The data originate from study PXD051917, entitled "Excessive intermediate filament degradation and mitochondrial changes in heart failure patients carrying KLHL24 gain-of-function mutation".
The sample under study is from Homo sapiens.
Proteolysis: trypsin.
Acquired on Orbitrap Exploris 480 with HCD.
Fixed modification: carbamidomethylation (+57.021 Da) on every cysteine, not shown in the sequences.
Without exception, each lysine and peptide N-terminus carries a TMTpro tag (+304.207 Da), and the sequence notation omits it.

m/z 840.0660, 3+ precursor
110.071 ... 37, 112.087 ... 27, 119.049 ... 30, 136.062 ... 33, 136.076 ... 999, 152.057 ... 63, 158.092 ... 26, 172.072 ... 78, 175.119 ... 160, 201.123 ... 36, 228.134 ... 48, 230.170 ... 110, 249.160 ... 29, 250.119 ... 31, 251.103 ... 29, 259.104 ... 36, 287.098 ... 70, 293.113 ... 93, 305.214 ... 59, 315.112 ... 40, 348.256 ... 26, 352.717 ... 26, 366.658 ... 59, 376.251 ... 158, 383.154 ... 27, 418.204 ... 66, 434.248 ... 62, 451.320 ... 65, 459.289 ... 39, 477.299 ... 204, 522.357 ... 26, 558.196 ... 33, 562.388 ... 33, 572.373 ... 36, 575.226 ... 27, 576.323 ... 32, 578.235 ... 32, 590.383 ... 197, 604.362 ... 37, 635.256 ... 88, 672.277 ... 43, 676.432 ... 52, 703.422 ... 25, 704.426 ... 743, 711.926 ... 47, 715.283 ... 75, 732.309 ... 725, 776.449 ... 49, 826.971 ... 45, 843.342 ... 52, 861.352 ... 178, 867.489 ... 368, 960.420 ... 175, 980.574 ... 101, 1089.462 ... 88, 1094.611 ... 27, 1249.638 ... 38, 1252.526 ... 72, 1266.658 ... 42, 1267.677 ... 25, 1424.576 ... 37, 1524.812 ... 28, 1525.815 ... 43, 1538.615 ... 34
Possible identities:
  ATLNYLNGDYEVEPGCGGER, 99%
Monoisotopic mass: 2517.1767 Da; Precursor error: -0.2 ppm; Intensity explained: 84%; Cleavages seen: 16 of 19; Taxon: Homo sapiens; Precursor neutral mass: 2517.176 Da
Peaks accounted for:
ion	m/z
imm R-NH3	112.087
imm Y	136.076
y1-NH3	158.092
int NG	172.072
y1	175.119
int LN	228.134
int NGD	287.098
int YE	293.113
whole tag	305.214
int PGC	315.112
a1	348.256
y7^2	366.658
b1	376.251
y4	418.204
b2-H2O	459.289
b2	477.299
int PGCGGE	558.196
a3	562.388
b3-H2O	572.373
y5	578.235
b3	590.383
y6	635.256
a4	676.432
b4	704.426
y7-NH3	715.283
y7	732.309
y8-H2O	843.342
y8	861.352
b5	867.489
y9	960.420
b6	980.574
y10	1089.462
b7	1094.611
b9-NH3	1249.638
y11	1252.526
b9	1266.658
y13	1424.576
y14	1538.615